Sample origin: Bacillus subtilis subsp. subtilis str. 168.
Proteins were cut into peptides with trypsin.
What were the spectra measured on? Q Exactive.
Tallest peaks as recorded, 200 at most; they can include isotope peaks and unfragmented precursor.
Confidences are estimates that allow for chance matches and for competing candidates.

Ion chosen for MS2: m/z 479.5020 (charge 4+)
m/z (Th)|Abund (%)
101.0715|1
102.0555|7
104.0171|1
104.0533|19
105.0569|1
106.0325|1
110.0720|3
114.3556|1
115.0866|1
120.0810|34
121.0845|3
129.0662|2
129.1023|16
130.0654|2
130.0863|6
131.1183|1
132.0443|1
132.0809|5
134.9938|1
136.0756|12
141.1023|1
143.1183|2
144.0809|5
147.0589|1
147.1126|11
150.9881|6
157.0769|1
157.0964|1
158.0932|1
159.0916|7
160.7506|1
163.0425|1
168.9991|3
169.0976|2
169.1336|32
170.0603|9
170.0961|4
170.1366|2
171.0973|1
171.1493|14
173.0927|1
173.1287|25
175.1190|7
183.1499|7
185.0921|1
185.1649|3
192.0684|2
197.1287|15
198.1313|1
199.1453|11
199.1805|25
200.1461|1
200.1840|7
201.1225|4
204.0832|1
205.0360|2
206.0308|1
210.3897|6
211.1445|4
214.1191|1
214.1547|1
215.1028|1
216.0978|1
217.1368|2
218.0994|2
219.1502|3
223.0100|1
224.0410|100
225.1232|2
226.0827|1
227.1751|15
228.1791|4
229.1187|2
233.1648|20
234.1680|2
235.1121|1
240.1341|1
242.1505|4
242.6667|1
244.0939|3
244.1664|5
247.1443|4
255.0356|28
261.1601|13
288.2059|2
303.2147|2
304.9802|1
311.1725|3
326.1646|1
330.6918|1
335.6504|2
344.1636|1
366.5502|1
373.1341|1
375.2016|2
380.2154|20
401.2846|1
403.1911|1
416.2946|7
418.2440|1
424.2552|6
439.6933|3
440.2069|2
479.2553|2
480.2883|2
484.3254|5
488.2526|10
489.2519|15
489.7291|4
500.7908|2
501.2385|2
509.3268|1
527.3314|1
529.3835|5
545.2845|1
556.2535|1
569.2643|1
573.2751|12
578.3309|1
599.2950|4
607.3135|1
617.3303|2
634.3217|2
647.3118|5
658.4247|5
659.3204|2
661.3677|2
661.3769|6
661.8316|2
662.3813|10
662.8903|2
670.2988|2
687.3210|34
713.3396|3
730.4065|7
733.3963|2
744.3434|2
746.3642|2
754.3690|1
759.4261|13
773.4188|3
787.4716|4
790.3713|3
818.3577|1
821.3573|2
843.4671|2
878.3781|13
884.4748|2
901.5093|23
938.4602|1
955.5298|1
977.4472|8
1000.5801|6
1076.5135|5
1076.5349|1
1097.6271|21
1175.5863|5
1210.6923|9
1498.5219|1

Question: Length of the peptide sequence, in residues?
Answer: 15 residues long.

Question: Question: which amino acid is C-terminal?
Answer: K (lysine).

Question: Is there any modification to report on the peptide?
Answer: Modifications to report: none.

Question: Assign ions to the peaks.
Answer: 147.1126 -> y1 | 303.2147 -> y2 | 416.2946 -> y3 | 529.3835 -> y4 | 658.4247 -> y5 | 787.4716 -> y6 | 901.5093 -> y7 | 1000.5801 -> y8 | 500.7908 -> y8^2 | 1097.6271 -> y9 | 366.5502 -> y9^3 | 573.2751 -> b4 | 687.3210 -> b5 | 344.1636 -> b5^2 | 818.3577 -> b6 | 129.1023 -> y1-18 | 130.0863 -> y1-17 | 884.4748 -> y7-17 | 326.1646 -> b2-17 | 556.2535 -> b4-17 | 670.2988 -> b5-17 | 335.6504 -> b5-17^2 | 545.2845 -> a4 | 790.3713 -> a6 | 311.1725 -> internal PVN | 373.1341 -> internal NEE | 501.2385 -> internal RTEN | 102.0555 -> imm. E | 104.0533 -> imm. M | 159.0916 -> imm. W | 105.0569 -> imm. M+i

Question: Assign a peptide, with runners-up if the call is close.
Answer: WRTENMPVNEEILRK
Reliability: near certain, 99%
Alternative assignments: nothing close

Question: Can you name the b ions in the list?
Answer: b4, b5 and b6.

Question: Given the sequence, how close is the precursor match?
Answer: The error is +0.4 ppm, given a calculated m/z of 479.5018.

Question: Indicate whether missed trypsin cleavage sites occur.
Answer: Cleavage did not occur after R2 and R14; the total is 2.

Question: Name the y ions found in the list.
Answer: y1, y2, y3, y4, y5, y6, y7, y8 and y9.